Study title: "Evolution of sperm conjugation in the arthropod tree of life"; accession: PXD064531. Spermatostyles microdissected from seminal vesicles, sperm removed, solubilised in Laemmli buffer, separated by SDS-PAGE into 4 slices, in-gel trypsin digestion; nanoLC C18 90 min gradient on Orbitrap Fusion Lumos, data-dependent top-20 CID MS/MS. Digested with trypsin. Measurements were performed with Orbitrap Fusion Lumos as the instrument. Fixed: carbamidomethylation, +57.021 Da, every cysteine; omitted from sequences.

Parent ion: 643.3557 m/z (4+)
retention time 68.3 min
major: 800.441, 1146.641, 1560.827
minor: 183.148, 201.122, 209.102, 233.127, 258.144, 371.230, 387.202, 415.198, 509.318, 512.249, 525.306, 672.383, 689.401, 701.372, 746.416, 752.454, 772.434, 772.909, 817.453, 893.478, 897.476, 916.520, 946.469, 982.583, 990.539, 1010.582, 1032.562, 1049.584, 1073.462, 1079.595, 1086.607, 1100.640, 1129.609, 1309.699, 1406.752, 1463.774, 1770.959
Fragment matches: -
Proposed peptide: unassigned